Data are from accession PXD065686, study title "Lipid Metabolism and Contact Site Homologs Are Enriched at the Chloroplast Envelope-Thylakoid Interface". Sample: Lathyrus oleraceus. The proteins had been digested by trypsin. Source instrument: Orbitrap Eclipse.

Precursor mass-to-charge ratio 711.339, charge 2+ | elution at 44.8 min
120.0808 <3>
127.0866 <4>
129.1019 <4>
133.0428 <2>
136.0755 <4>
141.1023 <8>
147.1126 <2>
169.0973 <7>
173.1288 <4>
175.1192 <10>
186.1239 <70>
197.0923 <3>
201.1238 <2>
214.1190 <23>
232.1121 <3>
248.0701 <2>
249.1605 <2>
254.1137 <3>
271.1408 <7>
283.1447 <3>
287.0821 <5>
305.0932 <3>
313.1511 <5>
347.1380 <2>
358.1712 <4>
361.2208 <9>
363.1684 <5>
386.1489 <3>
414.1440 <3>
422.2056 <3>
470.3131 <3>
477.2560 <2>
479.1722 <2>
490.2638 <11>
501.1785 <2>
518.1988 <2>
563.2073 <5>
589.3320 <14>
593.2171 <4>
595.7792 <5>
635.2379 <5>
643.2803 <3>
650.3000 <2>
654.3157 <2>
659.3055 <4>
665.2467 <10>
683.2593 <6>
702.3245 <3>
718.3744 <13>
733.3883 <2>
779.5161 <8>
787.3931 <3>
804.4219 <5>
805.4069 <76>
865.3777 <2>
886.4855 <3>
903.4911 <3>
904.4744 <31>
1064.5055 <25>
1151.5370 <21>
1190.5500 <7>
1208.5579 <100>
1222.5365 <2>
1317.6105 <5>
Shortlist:
1) NVGSC(+57.02)VSEVESVR 99%
Modifications: carbamidomethylation on C5
Calculated monoisotopic mass: 1420.6616 Da
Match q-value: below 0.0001
Precursor neutral mass: 1420.663 Da
Identified fragments: Imm-C(cam) at 133.0428, y1 at 175.1192, a2 at 186.1239, b2-NH3 at 197.0923, b2 at 214.1190, int SC(+57.02) at 248.0701, b3-NH3 at 254.1137, b3 at 271.1408, int GSC(+57.02)-H2O at 287.0821, int GSC(+57.02) at 305.0932, int SC(+57.02)V at 347.1380, b4 at 358.1712, y3 at 361.2208, y4 at 490.2638, b5-NH3 at 501.1785, b5 at 518.1988, y5 at 589.3320, y11-H2O²⁺ at 595.7792, y12²⁺ at 654.3157, y6 at 718.3744, y7-H2O at 787.3931, y7 at 805.4069, y8 at 904.4744, y9 at 1064.5055, y10 at 1151.5370, y11-H2O at 1190.5500, y11 at 1208.5579